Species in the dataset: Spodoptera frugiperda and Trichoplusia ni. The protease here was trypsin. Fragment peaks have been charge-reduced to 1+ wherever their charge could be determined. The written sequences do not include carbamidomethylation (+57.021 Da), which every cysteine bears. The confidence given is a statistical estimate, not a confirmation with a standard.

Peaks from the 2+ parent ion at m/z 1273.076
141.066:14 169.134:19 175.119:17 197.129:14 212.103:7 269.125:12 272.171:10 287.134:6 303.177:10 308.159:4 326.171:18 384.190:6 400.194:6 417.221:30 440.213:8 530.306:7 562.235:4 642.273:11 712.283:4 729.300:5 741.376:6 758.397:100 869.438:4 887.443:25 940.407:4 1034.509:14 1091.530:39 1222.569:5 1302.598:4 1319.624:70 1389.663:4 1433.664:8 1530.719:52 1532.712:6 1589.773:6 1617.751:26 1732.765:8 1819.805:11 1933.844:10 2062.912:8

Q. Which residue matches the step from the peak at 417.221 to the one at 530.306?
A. Gap: 113.085 | Match: leucine or isoleucine (L/I) | Residue mass: 113.084

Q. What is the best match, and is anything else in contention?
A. GTQPVENSDSPNPMGFEPMINQR, 99%

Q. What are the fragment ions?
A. [(758.397, "y6+"), (1319.624, "y11+"), (1530.719, "y13+"), (1091.530, "y9+"), (417.221, "y3+"), (1617.751, "y14+"), (887.443, "y7+"), (169.134, "int(PV-CO)"), (326.171, "int(PVE)"), (175.119, "y1+"), (141.066, "b2-H2O+"), (197.129, "int(PV)"), (1034.509, "y8+"), (269.125, "b3-H2O+"), (642.273, "int(PVENSD)"), (1819.805, "y16+"), (1933.844, "y17+"), (303.177, "y2+"), (440.213, "int(PVEN)"), (1433.664, "y12+"), (1732.765, "y15+"), (2062.912, "y18+"), (530.306, "y4+"), (212.103, "int(PN)"), (287.134, "b3+"), (384.190, "b4+"), (741.376, "y6-NH3+"), (400.194, "y3-NH3+"), (1222.569, "y10+"), (562.235, "int(PMGFE)"), (869.438, "y7-H2O+"), (308.159, "int(PVE-H2O)"), (1302.598, "y11-NH3+")]

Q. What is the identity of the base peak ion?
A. m/z 758.397 represents y6+, namely the last 6 residues (PMINQR), charge 1+.

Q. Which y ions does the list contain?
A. y1, y2, y3, y4, y6, y7, y8, y9, y10, y11, y12, y13, y14, y15, y16, y17 and y18.